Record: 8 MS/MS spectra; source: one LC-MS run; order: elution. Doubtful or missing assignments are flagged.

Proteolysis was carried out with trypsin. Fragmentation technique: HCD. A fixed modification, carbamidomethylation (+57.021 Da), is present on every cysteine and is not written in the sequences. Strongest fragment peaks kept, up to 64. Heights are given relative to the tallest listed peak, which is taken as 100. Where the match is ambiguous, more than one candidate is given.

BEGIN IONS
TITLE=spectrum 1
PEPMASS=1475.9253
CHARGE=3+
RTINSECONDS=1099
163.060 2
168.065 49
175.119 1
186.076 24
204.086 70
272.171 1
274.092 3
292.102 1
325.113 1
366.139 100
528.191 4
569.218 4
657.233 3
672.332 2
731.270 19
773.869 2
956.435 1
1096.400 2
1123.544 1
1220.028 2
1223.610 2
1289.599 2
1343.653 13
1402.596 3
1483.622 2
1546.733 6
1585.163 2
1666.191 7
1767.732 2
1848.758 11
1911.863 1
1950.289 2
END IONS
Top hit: no peptide assigned

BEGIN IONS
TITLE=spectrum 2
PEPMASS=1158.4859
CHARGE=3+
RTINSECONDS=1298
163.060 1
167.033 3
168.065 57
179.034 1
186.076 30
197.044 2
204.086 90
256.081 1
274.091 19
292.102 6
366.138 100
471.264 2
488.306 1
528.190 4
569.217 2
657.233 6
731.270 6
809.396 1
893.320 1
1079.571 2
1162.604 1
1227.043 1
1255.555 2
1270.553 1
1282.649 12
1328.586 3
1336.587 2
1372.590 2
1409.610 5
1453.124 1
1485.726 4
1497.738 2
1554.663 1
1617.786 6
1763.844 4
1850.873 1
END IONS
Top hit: no reliable match

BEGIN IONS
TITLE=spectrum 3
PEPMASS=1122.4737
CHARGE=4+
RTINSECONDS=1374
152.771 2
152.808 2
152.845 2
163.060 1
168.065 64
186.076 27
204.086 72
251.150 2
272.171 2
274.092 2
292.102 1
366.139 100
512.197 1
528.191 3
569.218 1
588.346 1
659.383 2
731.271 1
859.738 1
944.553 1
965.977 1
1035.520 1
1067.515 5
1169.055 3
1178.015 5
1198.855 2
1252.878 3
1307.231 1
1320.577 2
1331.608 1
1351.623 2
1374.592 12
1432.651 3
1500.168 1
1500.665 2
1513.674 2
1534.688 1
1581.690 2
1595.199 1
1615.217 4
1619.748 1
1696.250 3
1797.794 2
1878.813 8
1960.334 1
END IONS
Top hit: IHM(ox)DCSN(HexNAc5Hex5Fuc1NeuAc2)LTALATSKPR as its M+2 isotope [highly likely, 90%]
Marked peaks: ox HexNAc-2H2O (168.065), ox HexNAc-H2O (186.076), ox HexNAc (204.086), b2 (251.150), y2 (272.171), ox NeuAc-H2O (274.092), ox NeuAc (292.102), ox HexHexNAc (366.139), ox HexHexNAcFuc (512.197), ox Hex2HexNAc (528.191), y5 (588.346), y6 (659.383), y9 (944.553), Y0²⁺ (965.977), Y1²⁺ (1067.515), Y2²⁺ (1169.055), b14-H2O (1513.674)

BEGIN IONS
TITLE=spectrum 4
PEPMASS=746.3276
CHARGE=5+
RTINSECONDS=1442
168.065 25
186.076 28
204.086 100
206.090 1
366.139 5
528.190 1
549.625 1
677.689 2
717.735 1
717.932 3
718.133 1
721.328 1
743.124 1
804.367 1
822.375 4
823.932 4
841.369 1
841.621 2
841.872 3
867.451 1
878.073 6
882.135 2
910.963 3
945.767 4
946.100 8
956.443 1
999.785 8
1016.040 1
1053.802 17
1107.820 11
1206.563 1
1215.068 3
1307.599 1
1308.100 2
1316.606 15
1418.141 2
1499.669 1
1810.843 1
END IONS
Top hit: no confident match

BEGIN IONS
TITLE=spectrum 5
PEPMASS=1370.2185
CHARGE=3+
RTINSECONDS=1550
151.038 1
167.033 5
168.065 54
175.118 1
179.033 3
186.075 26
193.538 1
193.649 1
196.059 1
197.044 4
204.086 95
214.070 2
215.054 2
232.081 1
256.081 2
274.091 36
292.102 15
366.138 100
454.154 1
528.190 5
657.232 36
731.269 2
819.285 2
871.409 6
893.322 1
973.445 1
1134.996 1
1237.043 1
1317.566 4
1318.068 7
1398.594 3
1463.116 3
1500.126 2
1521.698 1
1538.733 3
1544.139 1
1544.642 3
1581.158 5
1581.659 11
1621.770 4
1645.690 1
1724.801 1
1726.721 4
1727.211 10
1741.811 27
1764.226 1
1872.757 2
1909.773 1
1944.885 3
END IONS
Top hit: unknown

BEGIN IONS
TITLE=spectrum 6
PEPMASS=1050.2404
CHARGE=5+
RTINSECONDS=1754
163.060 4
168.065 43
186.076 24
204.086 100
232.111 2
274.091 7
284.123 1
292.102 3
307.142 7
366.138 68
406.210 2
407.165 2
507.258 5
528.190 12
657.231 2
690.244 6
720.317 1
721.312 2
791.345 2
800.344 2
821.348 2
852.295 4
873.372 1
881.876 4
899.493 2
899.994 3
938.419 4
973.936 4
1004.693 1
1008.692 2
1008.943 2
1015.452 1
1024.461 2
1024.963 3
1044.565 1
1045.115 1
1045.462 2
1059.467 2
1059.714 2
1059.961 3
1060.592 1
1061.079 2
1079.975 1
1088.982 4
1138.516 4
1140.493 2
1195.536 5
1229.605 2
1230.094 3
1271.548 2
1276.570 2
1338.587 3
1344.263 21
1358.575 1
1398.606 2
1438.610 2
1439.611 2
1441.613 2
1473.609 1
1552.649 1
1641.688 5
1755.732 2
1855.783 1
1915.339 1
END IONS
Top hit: CSQKPVTHCVEDGTYLATEVNPADTCCNITVCK, glycosylated (about 1419 Da of glycan, composition uncertain) [highly likely, 90%]
Marked peaks: ox HexNAc-2H2O (168.065), ox HexNAc-H2O (186.076), ox HexNAc (204.086), int. PAD (284.123), y2 (307.142), ox HexHexNAc (366.138), y3 (406.210), y4 (507.258), ox Hex2HexNAc (528.190), b12²⁺ (721.312), b14-H2O²⁺ (791.345), b14²⁺ (800.344), b15²⁺ (881.876), b16²⁺ (938.419), b17²⁺ (973.936), b18-H2O²⁺ (1015.452), b18²⁺ (1024.461), y18-NH3²⁺ (1024.963), b19-H2O²⁺ (1079.975), b19²⁺ (1088.982), b20²⁺ (1138.516), b21²⁺ (1195.536), Y0³⁺ (1276.570), Y1³⁺ (1344.263), y12 (1438.610), y12 M+1 (1439.611), b12 (1441.613), y13 (1552.649)

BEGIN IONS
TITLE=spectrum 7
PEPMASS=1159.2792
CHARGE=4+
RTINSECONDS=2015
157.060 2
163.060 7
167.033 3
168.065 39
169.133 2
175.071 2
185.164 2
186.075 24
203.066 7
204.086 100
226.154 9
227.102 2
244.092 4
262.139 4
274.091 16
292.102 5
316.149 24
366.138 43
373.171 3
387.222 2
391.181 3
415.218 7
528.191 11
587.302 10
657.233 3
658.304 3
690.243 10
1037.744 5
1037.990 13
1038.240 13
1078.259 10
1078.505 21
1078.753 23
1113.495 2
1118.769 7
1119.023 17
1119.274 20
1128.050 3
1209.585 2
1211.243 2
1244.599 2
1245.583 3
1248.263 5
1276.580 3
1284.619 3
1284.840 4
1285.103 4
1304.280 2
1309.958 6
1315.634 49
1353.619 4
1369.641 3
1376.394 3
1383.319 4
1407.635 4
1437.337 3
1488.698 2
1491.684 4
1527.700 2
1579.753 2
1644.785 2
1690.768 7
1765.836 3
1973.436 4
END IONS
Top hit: SDLVNEEATGQFHVYPELPKPSISSNNSNPVEDK carrying about 892 Da of N-glycan of unsettled composition [highly likely, 90%]
Marked peaks: ox HexNAc-2H2O (168.065), a2 (175.071), ox HexNAc-H2O (186.075), b2 (203.066), ox HexNAc (204.086), int. PK (226.154), int. PE (227.102), int. NE (244.092), y2 (262.139), b3 (316.149), ox HexHexNAc (366.138), y3-H2O (373.171), a4 (387.222), y3 (391.181), b4 (415.218), ox Hex2HexNAc (528.191), y5 (587.302), b6 (658.304), Y2⁴⁺ (1037.744), Y2⁴⁺ M+1 (1037.990), Y2⁴⁺ M+2 (1038.240), Y3⁴⁺ (1078.259), Y3⁴⁺ M+1 (1078.505), Y3⁴⁺ M+2 (1078.753), Y4⁴⁺ (1118.769), Y4⁴⁺ M+1 (1119.023), Y4⁴⁺ M+2 (1119.274), b20²⁺ (1128.050), Y1³⁺ (1315.634), Y2³⁺ (1383.319), Y3³⁺ (1437.337), b14 (1527.700), b15 (1690.768)

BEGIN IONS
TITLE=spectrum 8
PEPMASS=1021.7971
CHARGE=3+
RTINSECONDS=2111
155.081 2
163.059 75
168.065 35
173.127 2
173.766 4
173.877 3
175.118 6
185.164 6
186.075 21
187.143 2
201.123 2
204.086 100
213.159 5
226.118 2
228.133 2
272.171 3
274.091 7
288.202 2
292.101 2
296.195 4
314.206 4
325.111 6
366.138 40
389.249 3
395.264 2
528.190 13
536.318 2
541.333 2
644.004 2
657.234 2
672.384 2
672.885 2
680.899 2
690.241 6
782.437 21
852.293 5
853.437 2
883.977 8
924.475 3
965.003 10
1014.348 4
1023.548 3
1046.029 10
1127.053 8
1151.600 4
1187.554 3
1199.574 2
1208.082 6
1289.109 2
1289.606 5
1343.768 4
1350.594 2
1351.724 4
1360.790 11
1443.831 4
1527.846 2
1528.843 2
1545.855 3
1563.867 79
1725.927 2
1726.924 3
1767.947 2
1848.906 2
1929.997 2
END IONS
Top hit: VITVQVANFTLR with an N-glycan of about 1703 Da, composition not settled [highly likely, 90%]
Marked peaks: ox HexNAc-2H2O (168.065), int. TV-CO (173.127), y1 (175.118), a2 (185.164), ox HexNAc-H2O (186.075), int. TV (201.123), ox HexNAc (204.086), b2 (213.159), int. VQ (228.133), y2 (288.202), b3-H2O (296.195), b3 (314.206), ox HexHexNAc (366.138), y3 (389.249), b4-H2O (395.264), ox Hex2HexNAc (528.190), y4 (536.318), b5 (541.333), Y0²⁺ (680.899), Y1²⁺ (782.437), Y2²⁺ (883.977), Y3²⁺ (965.003), Y4²⁺ (1046.029), Y5²⁺ (1127.053), Y0 (1360.790), Y1 (1563.867)